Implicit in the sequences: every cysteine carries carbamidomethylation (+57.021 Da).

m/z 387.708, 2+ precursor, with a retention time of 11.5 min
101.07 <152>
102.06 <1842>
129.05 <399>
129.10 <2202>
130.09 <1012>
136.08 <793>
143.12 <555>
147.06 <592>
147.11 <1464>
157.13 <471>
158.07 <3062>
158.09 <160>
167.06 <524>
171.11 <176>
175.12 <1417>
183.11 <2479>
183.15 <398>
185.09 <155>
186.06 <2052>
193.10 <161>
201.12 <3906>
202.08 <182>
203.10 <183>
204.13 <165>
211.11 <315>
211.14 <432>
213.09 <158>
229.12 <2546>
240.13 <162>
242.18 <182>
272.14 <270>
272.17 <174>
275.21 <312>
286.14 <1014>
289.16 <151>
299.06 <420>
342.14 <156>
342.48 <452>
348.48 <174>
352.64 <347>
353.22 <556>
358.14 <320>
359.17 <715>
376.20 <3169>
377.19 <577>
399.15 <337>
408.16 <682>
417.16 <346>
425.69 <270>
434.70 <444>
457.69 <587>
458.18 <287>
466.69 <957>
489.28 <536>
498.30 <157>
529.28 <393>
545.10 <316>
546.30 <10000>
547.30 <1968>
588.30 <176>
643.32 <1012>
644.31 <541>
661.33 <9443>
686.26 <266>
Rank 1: IDGISNR
Certainty: 99%
Chemical formula: C31H55N11O12
Explained intensity: 55%
Cleavages seen: 6 of 6
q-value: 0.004
Source protein: Flagellin (hag, P02968)
Residues: 123-129
Species: Bacillus subtilis
Cleavage: one end was not made by the enzyme
Residues the ladder does not order: none
Peak annotations:
- 143.12: int. GI-CO
- 158.09: y1-NH3
- 171.11: int. GI
- 175.12: y1
- 201.12: a2
- 202.08: int. SN
- 211.11: b2-H2O
- 229.12: b2
- 272.14: y2-NH3
- 286.14: b3
- 289.16: y2
- 359.17: y3-NH3
- 376.20: y3
- 489.28: y4
- 529.28: y5-NH3
- 546.30: y5
- 643.32: y6-H2O
- 644.31: y6-NH3
- 661.33: y6

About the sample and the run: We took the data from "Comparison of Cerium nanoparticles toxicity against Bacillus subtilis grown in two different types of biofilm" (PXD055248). Derived from Bacillus subtilis. The study compares the proteome of Bacillus subtilis grown in two biofilm modes, pellicle biofilm and swarming, and the bacterial response to cerium oxide and SiO2 nanoparticles at high and low concentrations in each mode. Shotgun proteomics was used to find differences linked to growth mode, such as sporulation, and to nanoparticle exposure, such as iron homeostasis. Sample details: strain: NCIB3610. Cleavage enzyme: trypsin. Analysis was carried out on Q Exactive.